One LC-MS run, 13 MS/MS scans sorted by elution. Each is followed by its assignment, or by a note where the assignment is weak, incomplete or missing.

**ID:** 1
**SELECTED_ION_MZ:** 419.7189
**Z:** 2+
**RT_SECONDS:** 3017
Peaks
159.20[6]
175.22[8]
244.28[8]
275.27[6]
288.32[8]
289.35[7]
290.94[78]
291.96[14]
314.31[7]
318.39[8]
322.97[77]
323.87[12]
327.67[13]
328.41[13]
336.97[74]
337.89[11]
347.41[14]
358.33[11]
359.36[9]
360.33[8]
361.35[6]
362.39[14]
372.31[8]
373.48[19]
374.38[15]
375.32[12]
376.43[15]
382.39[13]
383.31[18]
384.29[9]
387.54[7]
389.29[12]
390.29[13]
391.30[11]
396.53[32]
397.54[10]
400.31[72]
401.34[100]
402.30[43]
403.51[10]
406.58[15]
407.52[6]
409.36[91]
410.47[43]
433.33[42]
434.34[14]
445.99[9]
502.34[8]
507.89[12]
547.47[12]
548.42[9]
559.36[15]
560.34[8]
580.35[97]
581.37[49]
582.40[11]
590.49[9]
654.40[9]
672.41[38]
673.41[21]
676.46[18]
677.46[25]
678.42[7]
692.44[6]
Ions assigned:
175.22 → y1 +R
318.39 → y6++
288.32 → b3 +SLS
409.36 → precursor-H2O++
Call: SLSNSTAR as its M+3 isotope (70%); or something unlisted (30%)

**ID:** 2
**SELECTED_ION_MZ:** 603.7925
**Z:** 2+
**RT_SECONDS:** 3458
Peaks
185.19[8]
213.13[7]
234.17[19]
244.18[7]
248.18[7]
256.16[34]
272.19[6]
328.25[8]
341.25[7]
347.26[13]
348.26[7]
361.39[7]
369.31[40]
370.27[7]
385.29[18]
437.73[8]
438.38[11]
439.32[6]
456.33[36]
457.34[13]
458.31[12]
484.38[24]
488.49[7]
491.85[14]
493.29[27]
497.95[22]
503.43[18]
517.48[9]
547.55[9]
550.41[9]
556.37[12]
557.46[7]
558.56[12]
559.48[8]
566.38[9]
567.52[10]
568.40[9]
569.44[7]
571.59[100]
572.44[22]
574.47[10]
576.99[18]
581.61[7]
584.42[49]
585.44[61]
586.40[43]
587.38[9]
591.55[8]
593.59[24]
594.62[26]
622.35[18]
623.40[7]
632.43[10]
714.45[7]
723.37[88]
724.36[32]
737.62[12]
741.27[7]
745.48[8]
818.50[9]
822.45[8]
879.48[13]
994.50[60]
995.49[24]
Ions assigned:
493.29 → y4
622.35 → y5 +E
723.37 → y6 +T
822.45 → y7 +V
879.48 → y8 +G
994.50 → y9 +D
497.95 → y9++
547.55 → y10++ +V
213.13 → b2 +LV
328.25 → b3 +D
385.29 → b4 +G
484.38 → b5 +V
585.44 → b6 +T
714.45 → b7 +E
185.19 → a2
623.40 → y5 iso1
724.36 → y6 iso1
995.49 → y9 iso1
Call: LVDGVTEC(+71.04)SGR (70%); or something unlisted (30%)

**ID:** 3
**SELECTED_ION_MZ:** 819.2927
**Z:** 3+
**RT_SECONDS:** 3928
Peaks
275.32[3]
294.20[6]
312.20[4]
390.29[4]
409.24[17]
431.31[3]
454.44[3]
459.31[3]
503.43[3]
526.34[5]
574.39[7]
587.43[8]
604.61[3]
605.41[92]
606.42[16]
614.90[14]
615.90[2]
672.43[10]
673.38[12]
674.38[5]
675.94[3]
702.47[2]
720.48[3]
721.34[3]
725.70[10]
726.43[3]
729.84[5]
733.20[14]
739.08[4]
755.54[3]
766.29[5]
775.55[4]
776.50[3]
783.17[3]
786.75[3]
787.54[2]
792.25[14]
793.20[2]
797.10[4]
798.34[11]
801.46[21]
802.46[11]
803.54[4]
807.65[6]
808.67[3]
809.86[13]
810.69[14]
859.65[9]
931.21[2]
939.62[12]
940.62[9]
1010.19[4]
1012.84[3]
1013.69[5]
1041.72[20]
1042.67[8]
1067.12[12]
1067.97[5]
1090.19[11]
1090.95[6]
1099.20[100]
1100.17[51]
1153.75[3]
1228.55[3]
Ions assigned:
672.43 → y11++
729.84 → y12++ +D
809.86 → y13++ +C(+57.02)
939.62 → y15++ +C(+57.02)V
1012.84 → y16++ +M(+15.99)
1041.72 → y17++ +G
1099.20 → y18++ +N(+0.98)
733.20 → y18+++
739.08 → b6
614.90 → y10++ or b10++
859.65 → y14++ or b15-H2O++
Call: C(+57.02)VN(+0.98)GM(+15.99)C(+57.02)VC(+57.02)DDGYTGEDC(+57.02)RDR (90%)
Calculated monoisotopic mass: 2454.8603 Da; Error: -1.6 ppm; Protein match: Tenascin (TNC, P24821); Location: 480-499

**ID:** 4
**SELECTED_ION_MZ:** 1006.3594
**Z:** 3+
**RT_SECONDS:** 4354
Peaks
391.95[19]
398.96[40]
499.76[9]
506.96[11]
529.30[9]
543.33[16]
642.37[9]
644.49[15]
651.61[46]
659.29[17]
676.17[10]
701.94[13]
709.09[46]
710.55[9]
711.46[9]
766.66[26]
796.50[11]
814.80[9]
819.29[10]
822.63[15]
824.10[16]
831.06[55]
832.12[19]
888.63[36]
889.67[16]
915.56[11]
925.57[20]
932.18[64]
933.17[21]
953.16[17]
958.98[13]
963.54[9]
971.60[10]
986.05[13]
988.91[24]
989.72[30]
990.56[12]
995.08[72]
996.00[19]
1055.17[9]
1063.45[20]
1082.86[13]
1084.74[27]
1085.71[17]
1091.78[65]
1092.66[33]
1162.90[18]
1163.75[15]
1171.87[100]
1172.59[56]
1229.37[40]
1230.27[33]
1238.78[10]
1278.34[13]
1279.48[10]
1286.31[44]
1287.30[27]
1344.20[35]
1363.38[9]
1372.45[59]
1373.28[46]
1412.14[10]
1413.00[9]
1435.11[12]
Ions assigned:
529.30 → y4
796.50 → y6 +PR(+14.02)
398.96 → y6++
925.57 → y7 +E
506.96 → y8++ +S
651.61 → y10++ +C(+57.02)E
766.66 → y12++ +DD
831.06 → y13++ +E
888.63 → y14++ +D
932.18 → y15++ +S
1091.78 → y18++ +GDF
1171.87 → y19++ +C(+57.02)
1229.37 → y20++ +D
1286.31 → y21++ +N
1372.45 → y23++ +GD
953.16 → y24+++ +N
676.17 → b6
819.29 → b7-NH3
709.09 → y17+++ or y11++
Call: C(+57.02)NGDNDC(+57.02)GDFSDEDDC(+57.02)ESEPR(+14.02)PPC(+57.02)R (15%); or C(+57.02)NGDNDC(+57.02)GDFSDEDDC(+57.02)E(+14.02)SEPRPPC(+57.02)R (15%); or C(+57.02)NGDNDC(+57.02)GDFSDEDDC(+57.02)ESE(+14.02)PRPPC(+57.02)R (15%); or C(+57.02)NGDNDC(+57.02)GDFSDED(+14.02)DC(+57.02)ESEPRPPC(+57.02)R (15%); or something unlisted (40%)

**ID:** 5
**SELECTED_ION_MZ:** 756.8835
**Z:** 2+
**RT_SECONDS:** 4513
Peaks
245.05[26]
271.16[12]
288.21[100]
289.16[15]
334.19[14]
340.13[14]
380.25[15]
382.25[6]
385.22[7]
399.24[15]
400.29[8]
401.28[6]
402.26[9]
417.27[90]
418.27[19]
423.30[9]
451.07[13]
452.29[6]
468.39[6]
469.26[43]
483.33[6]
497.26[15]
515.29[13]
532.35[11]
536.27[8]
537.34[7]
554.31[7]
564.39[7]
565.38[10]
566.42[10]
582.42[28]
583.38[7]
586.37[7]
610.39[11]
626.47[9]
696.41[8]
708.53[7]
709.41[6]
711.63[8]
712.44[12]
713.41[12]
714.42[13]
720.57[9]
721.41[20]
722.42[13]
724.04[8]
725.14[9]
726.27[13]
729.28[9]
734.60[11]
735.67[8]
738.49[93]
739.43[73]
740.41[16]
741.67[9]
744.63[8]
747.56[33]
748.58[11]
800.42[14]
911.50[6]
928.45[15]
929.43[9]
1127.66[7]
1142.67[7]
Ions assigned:
468.39 → y4
626.47 → y6 +GT
713.41 → y7 +S
800.42 → y8 +S
928.45 → y9 +Q
1142.67 → y11 +TI
271.16 → b3 +AAQ
712.44 → b7
696.41 → y7-NH3
911.50 → y9-NH3
747.56 → precursor-H2O++
929.43 → y9 iso1
Call: AAQVTIQSSGTFSSK as its M+1 isotope (45%); or something unlisted (55%)

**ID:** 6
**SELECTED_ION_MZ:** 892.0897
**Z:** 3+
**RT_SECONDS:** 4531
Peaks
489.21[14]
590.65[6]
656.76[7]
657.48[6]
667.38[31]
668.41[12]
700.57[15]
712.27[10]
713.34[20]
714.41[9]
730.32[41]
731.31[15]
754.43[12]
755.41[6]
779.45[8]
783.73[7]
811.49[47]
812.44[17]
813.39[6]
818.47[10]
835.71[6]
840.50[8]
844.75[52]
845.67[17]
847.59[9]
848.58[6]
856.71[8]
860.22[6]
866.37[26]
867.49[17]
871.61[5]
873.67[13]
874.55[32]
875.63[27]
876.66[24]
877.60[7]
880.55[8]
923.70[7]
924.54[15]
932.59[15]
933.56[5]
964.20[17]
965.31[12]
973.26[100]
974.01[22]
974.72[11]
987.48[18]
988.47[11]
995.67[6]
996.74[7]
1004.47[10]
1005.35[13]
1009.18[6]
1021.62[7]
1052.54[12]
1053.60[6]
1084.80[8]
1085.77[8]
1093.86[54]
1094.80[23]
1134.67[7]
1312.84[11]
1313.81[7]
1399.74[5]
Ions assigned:
667.38 → y7
754.43 → y8 +S
811.49 → y9 +G
924.54 → y10 +I
1052.54 → y12 +GA
844.75 → y19++
973.26 → y22++ +P(+15.99)GS
1093.86 → y25++ +P(+15.99)GA
489.21 → b5
730.32 → b8 +P(+15.99)GA
987.48 → b11 +P(+15.99)GS
840.50 → b19++
932.59 → b21++ +AI
1004.47 → b23++ +GS
964.20 → y22-H2O++
712.27 → b8-H2O
713.34 → b8-NH3
923.70 → b21-H2O++
668.41 → y7 iso1
714.41 → b8-NH3 iso1
731.31 → b8 iso1
755.41 → y8 iso1
812.44 → y9 iso1
988.47 → b11 iso1
1053.60 → y12 iso1
Call: GFP(+15.99)GNP(+15.99)GAP(+15.99)GSPGPAGQQGAIGSP(+15.99)GPAGPR (35%); or something unlisted (65%)

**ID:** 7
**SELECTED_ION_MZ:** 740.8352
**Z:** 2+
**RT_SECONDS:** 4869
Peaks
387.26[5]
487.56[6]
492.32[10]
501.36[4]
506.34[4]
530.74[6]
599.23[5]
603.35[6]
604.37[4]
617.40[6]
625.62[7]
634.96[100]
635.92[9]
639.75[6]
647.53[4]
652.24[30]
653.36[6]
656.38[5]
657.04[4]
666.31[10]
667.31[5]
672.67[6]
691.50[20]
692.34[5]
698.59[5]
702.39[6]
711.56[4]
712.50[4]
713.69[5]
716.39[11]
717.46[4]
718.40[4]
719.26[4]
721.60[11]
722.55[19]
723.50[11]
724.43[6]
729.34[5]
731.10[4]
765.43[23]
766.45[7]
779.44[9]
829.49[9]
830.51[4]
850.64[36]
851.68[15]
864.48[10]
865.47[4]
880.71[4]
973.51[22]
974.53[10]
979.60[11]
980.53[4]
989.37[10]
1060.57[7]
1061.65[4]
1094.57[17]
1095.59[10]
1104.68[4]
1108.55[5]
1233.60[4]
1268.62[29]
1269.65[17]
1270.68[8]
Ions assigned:
492.32 → y4
652.24 → y5 +C(+57.02)
765.43 → y6 +I
864.48 → y7 +V
979.60 → y8 +D
1094.57 → y9 +D
1268.62 → y10 +C(+71.04)
634.96 → y10++
691.50 → y11++ +L
387.26 → b3 +VLC(+71.04)
617.40 → b5 +DD
716.39 → b6 +V
829.49 → b7 +I
989.37 → b8 +C(+57.02)
1104.68 → b9 +D
1233.60 → b10 +E
599.23 → b5-H2O
653.36 → y5 iso1
717.46 → b6 iso1
766.45 → y6 iso1
830.51 → b7 iso1
865.47 → y7 iso1
980.53 → y8 iso1
1095.59 → y9 iso1
1269.65 → y10 iso1
Call: VLC(+71.04)DDVIC(+57.02)DETK (90%)
Calculated monoisotopic mass: 1479.6585 Da; Error: -1.8 ppm; Protein match: Collagen alpha-1(I) chain (COL1A1, P02452); Location: 68-79

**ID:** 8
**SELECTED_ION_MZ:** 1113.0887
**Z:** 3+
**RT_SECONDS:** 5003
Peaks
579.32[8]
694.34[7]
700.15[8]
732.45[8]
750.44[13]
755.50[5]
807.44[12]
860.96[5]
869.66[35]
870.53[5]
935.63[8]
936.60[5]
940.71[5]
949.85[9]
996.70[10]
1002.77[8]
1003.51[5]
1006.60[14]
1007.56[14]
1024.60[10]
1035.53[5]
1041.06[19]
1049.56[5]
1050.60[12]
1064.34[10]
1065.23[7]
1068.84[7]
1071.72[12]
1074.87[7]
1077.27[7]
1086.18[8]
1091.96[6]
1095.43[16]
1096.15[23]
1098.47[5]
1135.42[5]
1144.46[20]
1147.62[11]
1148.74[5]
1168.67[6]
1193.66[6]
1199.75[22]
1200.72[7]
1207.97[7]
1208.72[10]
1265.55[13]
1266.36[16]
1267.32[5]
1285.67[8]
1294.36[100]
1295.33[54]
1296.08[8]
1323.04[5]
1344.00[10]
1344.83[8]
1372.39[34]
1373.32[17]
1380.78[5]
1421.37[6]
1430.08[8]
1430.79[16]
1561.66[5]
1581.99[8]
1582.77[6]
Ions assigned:
579.32 → y5
694.34 → y6 +D
935.63 → y8 +QL
1050.60 → y9 +D
1147.62 → y10 +P
869.66 → y15++
1208.72 → y20++
1294.36 → y22++ +GD
1344.00 → y23++ +V
1372.39 → y24++ +G
1430.08 → y25++ +D
750.44 → b7
1096.15 → b19++
1199.75 → y20-H2O++
1285.67 → y22-H2O++
1421.37 → y25-H2O++
732.45 → b7-H2O
807.44 → y7 or b8
1144.46 → b20++ or y19++
1266.36 → y21++ or b22++
936.60 → y8 iso1
1148.74 → y10 iso1
Call: DTDM(+15.99)DGVGDQC(+57.02)DNC(+57.02)PLEHN(+0.98)PDQLDSDSDR (60%); or DTDM(+15.99)DGVGDQC(+57.02)DNC(+57.02)PLEHNPDQ(+0.98)LDSDSDR (20%); or DTDM(+15.99)DGVGDQC(+57.02)DN(+0.98)C(+57.02)PLEHNPDQLDSDSDR (10%); or something unlisted (10%)
Protein match: Thrombospondin-1 (THBS1, P07996); Location: 823-851

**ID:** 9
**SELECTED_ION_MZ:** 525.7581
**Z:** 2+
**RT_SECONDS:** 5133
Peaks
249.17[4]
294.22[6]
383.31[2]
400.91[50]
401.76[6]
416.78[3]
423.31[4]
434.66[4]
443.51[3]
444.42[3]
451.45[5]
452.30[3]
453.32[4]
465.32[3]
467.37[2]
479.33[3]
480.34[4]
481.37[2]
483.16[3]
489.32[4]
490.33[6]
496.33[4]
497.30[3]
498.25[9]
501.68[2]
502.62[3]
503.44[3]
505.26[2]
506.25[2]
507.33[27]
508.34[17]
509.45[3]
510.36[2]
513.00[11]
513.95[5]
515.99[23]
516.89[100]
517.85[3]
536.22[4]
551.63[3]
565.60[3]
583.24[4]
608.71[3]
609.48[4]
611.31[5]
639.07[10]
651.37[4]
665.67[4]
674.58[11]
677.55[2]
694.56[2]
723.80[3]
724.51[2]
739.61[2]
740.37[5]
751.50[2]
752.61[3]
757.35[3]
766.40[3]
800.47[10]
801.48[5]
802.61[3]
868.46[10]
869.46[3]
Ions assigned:
294.22 → y2 +KF
423.31 → y3 +E
536.22 → y4 +I
651.37 → y5 +D
766.40 → y6 +D
757.35 → b7
498.25 → b5-NH3
611.31 → b6-NH3
740.37 → b7-NH3
868.46 → b8-NH3
516.89 → precursor-H2O++
869.46 → b8-NH3 iso1
Call: QGVDDIEKF (99%)
Calculated monoisotopic mass: 1049.5029 Da; Error: -1.2 ppm; Protein match: Microtubule-associated protein 1B (MAP1B, P46821); Location: 918-926

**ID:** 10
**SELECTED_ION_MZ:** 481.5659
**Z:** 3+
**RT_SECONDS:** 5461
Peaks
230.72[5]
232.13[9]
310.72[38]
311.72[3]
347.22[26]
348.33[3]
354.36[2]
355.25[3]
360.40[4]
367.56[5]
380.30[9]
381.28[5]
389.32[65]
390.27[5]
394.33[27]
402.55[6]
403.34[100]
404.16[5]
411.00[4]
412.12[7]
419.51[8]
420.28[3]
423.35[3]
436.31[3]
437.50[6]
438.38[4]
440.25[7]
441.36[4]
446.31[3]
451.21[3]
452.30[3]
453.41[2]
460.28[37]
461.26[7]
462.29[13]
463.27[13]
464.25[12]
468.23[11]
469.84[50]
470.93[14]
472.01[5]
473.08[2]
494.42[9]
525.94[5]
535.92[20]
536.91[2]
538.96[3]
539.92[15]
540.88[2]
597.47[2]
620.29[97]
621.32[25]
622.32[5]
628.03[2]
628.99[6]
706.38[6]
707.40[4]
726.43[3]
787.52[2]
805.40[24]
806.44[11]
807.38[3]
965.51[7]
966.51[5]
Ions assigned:
232.13 → y2 +GR
347.22 → y3 +N(+0.98)
460.28 → y4 +I
620.29 → y5 +C(+57.02)
310.72 → y5++
360.40 → y6++ +V
535.92 → y9++ +IHT
628.99 → y10++ +W
419.51 → y10+++
355.25 → b3-H2O
468.23 → b4-H2O
805.40 → b7-H2O
403.34 → b7-H2O++
539.92 → b9-H2O++
461.26 → y4 iso1
621.32 → y5 iso1
806.44 → b7-H2O iso1
Call: EGWIHTVC(+57.02)IN(+0.98)GR (90%)
Calculated monoisotopic mass: 1441.6772 Da; Error: -0.9 ppm; Protein match: Complement factor H (CFH, P08603); Location: 785-796

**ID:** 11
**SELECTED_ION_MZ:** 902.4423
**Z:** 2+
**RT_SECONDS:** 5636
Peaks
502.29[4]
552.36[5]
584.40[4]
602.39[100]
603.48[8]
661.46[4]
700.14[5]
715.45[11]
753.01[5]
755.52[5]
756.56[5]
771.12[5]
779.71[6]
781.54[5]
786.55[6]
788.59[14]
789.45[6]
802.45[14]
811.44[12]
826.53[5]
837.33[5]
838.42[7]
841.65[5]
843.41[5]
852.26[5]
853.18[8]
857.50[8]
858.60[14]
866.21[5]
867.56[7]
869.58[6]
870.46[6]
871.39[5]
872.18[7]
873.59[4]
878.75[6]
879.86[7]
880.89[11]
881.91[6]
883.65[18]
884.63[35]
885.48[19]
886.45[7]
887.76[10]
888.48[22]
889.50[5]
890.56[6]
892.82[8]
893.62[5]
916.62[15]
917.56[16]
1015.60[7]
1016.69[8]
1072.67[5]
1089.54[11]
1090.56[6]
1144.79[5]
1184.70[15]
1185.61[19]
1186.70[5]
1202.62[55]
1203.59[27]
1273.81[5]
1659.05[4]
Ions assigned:
602.39 → y6
715.45 → y7 +L
802.45 → y8 +S
916.62 → y9 +N
1015.60 → y10 +V
788.59 → y14++
661.46 → b5
888.48 → b7 +QV
1089.54 → b9 +NS
1202.62 → b10 +L
584.40 → y6-H2O
1184.70 → b10-H2O
1185.61 → b10-NH3
603.48 → y6 iso1
889.50 → b7 iso1
1090.56 → b9 iso1
1186.70 → b10-NH3 iso1
1203.59 → b10 iso1
Call: DIC(+57.02)E(+14.02)EQVNSLPGSITK (15%); or DIC(+57.02)EE(+14.02)QVNSLPGSITK (15%); or D(+14.02)IC(+57.02)EEQVNSLPGSITK (5%); or something unlisted (65%)

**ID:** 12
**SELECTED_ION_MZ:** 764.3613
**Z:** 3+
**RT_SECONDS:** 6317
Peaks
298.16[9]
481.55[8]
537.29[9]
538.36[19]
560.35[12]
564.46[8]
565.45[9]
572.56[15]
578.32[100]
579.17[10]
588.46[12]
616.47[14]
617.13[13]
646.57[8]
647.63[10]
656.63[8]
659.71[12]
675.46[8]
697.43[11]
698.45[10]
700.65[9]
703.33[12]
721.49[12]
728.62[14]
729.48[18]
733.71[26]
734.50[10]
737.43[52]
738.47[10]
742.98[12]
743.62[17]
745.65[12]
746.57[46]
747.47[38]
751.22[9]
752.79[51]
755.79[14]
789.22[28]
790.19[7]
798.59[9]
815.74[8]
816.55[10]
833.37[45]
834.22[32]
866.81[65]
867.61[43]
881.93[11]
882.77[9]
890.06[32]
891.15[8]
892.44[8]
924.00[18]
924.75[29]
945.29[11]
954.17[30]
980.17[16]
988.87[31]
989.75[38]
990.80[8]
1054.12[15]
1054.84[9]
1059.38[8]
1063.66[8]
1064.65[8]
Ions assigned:
481.55 → y7++
1063.66 → y8 +T
745.65 → y12++
866.81 → y14++ +NK
578.32 → y14+++
924.00 → y15++ +N(+0.98)
616.47 → y15+++
988.87 → y16++ +E
560.35 → b4
1059.38 → b17++
298.16 → b2-H2O
Call: EWEN(+0.98)NKEALLTFM(+15.99)EQVHR (50%); or EWENN(+0.98)KEALLTFM(+15.99)EQVHR (35%); or EWENNKEALLTFM(+15.99)EQ(+0.98)VHR (5%)
Protein match: Adipocyte enhancer-binding protein 1 (AEBP1, Q8IUX7); Location: 889-906

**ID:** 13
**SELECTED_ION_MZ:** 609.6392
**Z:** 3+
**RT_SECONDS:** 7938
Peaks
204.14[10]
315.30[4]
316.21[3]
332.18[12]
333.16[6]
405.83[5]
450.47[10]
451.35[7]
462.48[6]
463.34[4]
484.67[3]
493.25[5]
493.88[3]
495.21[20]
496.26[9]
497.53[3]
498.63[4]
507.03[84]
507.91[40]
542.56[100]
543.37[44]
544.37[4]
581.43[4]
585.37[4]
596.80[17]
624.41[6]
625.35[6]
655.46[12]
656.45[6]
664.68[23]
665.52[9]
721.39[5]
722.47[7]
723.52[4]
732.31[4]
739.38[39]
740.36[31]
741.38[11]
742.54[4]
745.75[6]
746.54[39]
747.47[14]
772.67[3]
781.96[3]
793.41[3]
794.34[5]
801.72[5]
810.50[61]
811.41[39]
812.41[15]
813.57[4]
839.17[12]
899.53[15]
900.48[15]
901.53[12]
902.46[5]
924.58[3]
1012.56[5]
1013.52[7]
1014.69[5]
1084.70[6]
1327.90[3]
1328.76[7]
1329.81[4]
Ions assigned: none made
Call: unknown

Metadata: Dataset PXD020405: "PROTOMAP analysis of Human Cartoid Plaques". The sample derives from Homo sapiens. 100 µg protein extract separated on 10% SDS-PAGE; each lane cut into 22 bands, in-gel trypsin digestion; label-free LC-MS/MS on LTQ or LTQ Orbitrap Velos. The sample: material: carotid atherosclerotic plaque tissue; clinical group: carotid atherosclerosis; method: SDS-PAGE in-gel tryptic digest, label-free LC-MS/MS; fraction: gel band 3. The digestion used trypsin. Fragmentation mode: CID. Fragments were measured at unit resolution, so match them within 0.5 m/z.